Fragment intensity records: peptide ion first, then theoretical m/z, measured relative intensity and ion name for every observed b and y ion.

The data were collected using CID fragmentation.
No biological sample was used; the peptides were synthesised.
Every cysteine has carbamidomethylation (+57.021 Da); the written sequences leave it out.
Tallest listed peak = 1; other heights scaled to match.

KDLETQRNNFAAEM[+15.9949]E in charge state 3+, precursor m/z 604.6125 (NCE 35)
244.129  0.003 [b2] / 294.155  0.001 [b5++] / 295.096  0.132 [y2] / 357.213  0.004 [b3]
358.185  0.001 [b6++] / 424.138  0.047 [y3] / 436.235  0.014 [b7++] / 486.256  0.010 [b4]
493.257  0.012 [b8++] / 495.176  0.081 [y4] / 566.213  0.053 [y5] / 587.304  0.036 [b5]
613.267  0.001 [y10++] / 623.812  0.175 [b10++] / 659.331  0.512 [b11++] / 663.791  0.010 [y11++]
694.849  0.624 [b12++] / 713.281  0.019 [y6] / 715.362  0.008 [b6] / 728.312  0.002 [y12++]
759.371  0.893 [b13++] / 784.854  0.007 [y13++] / 827.324  0.005 [y7] / 832.888  1.000 [b14++]
842.368  0.014 [y14++] / 871.463  0.001 [b7] / 941.367  0.007 [y8] / 985.506  0.001 [b8]
1097.468  0.001 [y9] / 1099.549  0.001 [b9] / 1246.617  0.001 [b10] / 1317.655  0.001 [b11]
1517.734  0.001 [b13]

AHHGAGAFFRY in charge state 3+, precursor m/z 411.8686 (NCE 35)
173.585  0.009 [b3++] / 182.081  0.050 [y1] / 202.095  0.007 [b4++] / 209.103  0.024 [b2]
237.614  0.120 [b5++] / 243.129  0.047 [y3++] / 266.125  0.141 [b6++] / 301.643  1.000 [b7++]
316.663  0.524 [y4++] / 338.182  0.093 [y2] / 346.162  0.025 [b3] / 352.182  0.138 [y5++]
375.178  0.523 [b8++] / 380.692  0.030 [y6++] / 403.184  0.047 [b4] / 444.722  0.008 [y8++]
448.712  0.057 [b9++] / 474.221  0.106 [b5] / 485.251  0.803 [y3] / 513.251  0.083 [y9++]
526.762  0.113 [b10++] / 531.242  0.125 [b6] / 581.781  0.022 [y10++] / 602.279  0.311 [b7]
632.319  0.585 [y4] / 703.356  0.044 [y5] / 749.348  0.019 [b8] / 760.378  0.084 [y6]
831.415  0.001 [y7] / 888.436  0.002 [y8] / 896.416  0.001 [b9]

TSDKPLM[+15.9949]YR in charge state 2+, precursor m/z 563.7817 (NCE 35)
175.119  0.009 [y1] / 189.087  0.013 [b2] / 216.608  0.001 [b4++] / 265.134  0.001 [b5++]
299.655  0.001 [y4++] / 304.114  0.040 [b3] / 338.182  0.029 [y2] / 348.181  0.017 [y5++]
395.194  0.002 [b7++] / 412.228  0.247 [y6++] / 432.209  0.040 [b4] / 469.742  0.156 [y7++]
476.726  0.001 [b8++] / 485.218  0.023 [y3] / 513.258  0.056 [y8++] / 529.262  0.013 [b5]
598.302  0.033 [y4] / 642.346  0.009 [b6] / 695.354  1.000 [y5] / 789.381  0.014 [b7]
823.449  0.048 [y6] / 938.476  0.039 [y7] / 952.444  0.012 [b8] / 1025.508  0.001 [y8]

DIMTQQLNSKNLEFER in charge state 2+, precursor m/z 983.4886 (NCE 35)
304.162  0.042 [y2] / 360.159  0.035 [b3] / 451.230  0.338 [y3] / 461.206  0.077 [b4]
580.273  0.276 [y4] / 580.292  0.276 [b10++] / 589.265  0.060 [b5] / 625.330  0.019 [y10++]
637.314  0.014 [b11++] / 689.360  0.071 [y11++] / 693.357  0.288 [y5] / 717.324  0.142 [b6]
753.389  0.051 [y12++] / 758.377  0.010 [b13++] / 803.913  0.734 [y13++] / 807.400  0.744 [y6]
830.408  0.190 [b7] / 869.433  0.874 [y14++] / 896.433  0.025 [b15++] / 925.975  1.000 [y15++]
935.495  0.307 [y7] / 944.451  0.102 [b8] / 1022.527  0.498 [y8] / 1031.483  0.091 [b9]
1136.569  0.884 [y9] / 1159.578  0.033 [b10] / 1249.654  0.668 [y10] / 1273.620  0.070 [b11]
1377.712  0.433 [y11] / 1386.705  0.134 [b12] / 1505.771  0.153 [y12] / 1515.747  0.161 [b13]
1606.818  0.107 [y13] / 1662.816  0.025 [b14] / 1737.859  0.015 [y14] / 1791.858  0.066 [b15]

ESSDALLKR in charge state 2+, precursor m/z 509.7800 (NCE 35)
175.119  0.296 [y1] / 217.082  0.042 [b2] / 265.195  0.023 [y4++] / 300.713  1.000 [y5++]
303.214  0.409 [y2] / 304.114  0.051 [b3] / 358.227  0.122 [y6++] / 416.298  0.880 [y3]
419.141  0.122 [b4] / 422.724  0.006 [b8++] / 445.259  0.821 [y8++] / 490.178  0.028 [b5]
529.382  0.615 [y4] / 600.419  0.891 [y5] / 603.262  0.052 [b6] / 715.446  0.217 [y6]
716.346  0.131 [b7] / 802.478  0.294 [y7] / 844.441  0.039 [b8] / 889.510  0.022 [y8]